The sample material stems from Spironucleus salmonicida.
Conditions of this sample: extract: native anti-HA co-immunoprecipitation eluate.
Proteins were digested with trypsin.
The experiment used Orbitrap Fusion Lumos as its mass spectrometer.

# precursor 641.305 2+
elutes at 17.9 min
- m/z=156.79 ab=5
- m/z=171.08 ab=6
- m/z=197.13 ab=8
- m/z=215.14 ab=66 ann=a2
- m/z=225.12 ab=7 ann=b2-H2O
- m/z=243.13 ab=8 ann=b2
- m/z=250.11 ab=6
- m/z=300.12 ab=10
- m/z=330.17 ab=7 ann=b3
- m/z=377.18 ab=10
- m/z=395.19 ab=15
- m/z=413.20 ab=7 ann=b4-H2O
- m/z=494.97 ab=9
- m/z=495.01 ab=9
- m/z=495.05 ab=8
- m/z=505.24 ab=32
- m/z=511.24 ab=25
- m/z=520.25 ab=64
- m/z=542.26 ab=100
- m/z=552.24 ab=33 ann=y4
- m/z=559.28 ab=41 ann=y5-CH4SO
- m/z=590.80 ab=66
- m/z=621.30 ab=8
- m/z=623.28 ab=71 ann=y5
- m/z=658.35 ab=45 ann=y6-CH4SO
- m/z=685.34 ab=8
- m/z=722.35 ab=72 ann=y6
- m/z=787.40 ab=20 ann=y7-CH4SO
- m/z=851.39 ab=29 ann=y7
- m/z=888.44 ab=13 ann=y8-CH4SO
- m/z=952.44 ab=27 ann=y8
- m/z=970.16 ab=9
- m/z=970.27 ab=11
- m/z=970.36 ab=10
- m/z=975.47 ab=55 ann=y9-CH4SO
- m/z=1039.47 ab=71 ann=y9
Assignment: EISTEVAEM[+15.9949]TR
Estimated probability: 0.99
Molecular formula: C51H88N14O22S
Calculated mass: 1280.5918 Da
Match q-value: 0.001
Protein match: Triosephosphate isomerase (SS50377_15163, V6LN56)
Organism: Spironucleus salmonicida
Observed mass: 1280.595 Da
Order not shown by the fragments: E1-I2, E8-R11